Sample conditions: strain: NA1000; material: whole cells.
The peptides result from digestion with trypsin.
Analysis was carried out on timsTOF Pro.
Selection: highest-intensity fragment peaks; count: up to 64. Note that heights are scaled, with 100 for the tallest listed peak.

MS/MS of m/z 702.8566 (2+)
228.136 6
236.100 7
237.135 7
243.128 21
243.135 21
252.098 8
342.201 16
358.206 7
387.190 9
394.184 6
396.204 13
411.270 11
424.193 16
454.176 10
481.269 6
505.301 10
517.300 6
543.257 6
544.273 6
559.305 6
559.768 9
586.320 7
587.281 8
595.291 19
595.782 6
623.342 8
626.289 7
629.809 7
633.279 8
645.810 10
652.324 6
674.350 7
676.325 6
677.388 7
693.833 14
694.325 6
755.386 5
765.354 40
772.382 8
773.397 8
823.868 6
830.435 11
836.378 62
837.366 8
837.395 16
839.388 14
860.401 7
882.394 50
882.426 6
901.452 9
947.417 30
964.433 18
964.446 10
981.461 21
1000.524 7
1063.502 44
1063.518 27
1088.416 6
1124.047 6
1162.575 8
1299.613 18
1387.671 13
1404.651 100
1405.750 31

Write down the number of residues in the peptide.
It has 12 residues.

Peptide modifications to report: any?
Yes. Present: oxidation on M9.

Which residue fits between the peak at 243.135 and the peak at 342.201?
The residue matching the gap of 99.066 is valine (V), residue mass 99.068.

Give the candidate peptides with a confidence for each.
ELVVQADQM(ox)DLK, 0.99

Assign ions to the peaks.
765.354 [y6], 836.378 [y7], 964.446 [y8], 1063.502 [y9], 1162.575 [y10], 243.135 [b2], 342.201 [b3], 755.386 [b7], 586.320 [y5-CH4SO], 633.279 [y5-NH3], 772.382 [y7-CH4SO], 947.417 [y8-NH3], 629.809 [y11-NH3^2+], 623.342 [b6-NH3]

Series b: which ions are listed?
b2, b3 and b7.